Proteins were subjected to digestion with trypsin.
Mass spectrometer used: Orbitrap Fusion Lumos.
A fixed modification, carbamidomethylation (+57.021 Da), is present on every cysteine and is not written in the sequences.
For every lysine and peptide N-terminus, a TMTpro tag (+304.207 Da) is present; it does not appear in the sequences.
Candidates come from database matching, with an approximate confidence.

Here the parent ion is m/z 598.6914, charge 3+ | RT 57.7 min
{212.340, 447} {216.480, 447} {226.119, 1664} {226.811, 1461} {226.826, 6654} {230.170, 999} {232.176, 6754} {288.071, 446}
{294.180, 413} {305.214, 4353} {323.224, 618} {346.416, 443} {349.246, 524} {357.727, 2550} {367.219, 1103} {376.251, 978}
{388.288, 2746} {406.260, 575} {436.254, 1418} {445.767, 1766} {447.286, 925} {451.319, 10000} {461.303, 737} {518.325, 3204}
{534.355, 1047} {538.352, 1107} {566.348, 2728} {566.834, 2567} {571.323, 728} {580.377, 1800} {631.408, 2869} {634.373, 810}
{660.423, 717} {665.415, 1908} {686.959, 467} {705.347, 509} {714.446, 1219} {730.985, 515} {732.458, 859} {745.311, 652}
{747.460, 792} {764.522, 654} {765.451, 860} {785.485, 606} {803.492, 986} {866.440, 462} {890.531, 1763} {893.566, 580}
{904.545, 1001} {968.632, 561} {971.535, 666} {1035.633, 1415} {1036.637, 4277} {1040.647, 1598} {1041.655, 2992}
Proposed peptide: AAALTATPQVDK
Reliability: 0.99
Modified residues: only the fixed ones; Elemental formula: C67[13C]14H138N16[15N]4O24; Calculated mass: 1793.0544 Da; Precursor mass error: -1.1 ppm; Matched intensity: 39%; Bonds covered: 10 of 11; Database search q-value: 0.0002; Neutral mass: 1793.052 Da
Assigned peaks:
* 305.214 = whole tag
* 376.251 = b1
* 445.767 = y5²⁺
* 447.286 = b2
* 451.319 = y1
* 518.325 = b3
* 566.348 = y2
* 631.408 = b4
* 665.415 = y3
* 714.446 = b5-H2O
* 732.458 = b5
* 785.485 = b6-H2O
* 803.492 = b6
* 890.531 = y5
* 904.545 = b7